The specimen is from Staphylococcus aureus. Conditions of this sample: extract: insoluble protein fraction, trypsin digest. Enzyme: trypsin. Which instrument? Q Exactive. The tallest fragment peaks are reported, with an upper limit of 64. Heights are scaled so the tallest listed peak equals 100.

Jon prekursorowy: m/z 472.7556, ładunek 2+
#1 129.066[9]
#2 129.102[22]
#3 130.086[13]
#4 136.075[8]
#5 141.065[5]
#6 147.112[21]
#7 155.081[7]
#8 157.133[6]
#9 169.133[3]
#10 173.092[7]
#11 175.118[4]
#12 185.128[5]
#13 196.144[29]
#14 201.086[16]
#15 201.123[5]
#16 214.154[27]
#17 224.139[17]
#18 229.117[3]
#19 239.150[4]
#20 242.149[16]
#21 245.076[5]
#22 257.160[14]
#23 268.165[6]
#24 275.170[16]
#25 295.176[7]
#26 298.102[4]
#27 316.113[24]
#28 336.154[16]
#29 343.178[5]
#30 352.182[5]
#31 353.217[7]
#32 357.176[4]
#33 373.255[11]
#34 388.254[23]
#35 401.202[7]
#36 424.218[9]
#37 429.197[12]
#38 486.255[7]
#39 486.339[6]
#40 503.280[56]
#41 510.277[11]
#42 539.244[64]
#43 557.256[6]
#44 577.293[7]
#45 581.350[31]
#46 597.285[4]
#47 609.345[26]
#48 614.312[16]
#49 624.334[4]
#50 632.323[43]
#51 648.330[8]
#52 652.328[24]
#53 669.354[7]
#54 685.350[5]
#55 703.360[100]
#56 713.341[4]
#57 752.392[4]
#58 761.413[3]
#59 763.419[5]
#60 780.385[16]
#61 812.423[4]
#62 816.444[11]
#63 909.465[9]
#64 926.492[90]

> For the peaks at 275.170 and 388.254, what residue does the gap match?
That is a gap of 113.084, so it matches leucine or isoleucine (L/I) (residue mass 113.084).

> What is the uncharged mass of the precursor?
943.497 Da. Working: subtract the proton mass 1.00728 from the m/z, then multiply by 2.

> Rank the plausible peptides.
QLAEDLQK
Confidence: 0.99

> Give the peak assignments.
- y1-H2O, 129.102
- y1-NH3, 130.086
- y1, 147.112
- int. LA-CO, 157.133
- int. AE-CO, 173.092
- int. LA, 185.128
- int. AE, 201.086
- int. DL-CO, 201.123
- a2, 214.154
- b2-H2O, 224.139
- int. DL, 229.117
- b2, 242.149
- int. ED, 245.076
- y2-H2O, 257.160
- y2, 275.170
- b3-H2O, 295.176
- int. AED-H2O, 298.102
- int. AED, 316.113
- y6-H2O++, 343.178
- y6++, 352.182
- int. DLQ, 357.176
- y3, 388.254
- b4-H2O, 424.218
- int. LAED, 429.197
- y4-NH3, 486.255
- y4, 503.280
- b5-H2O, 539.244
- b5, 557.256
- y5-H2O, 614.312
- y5, 632.323
- b6-H2O, 652.328
- y6-H2O, 685.350
- y6, 703.360
- b7-H2O, 780.385
- y7, 816.444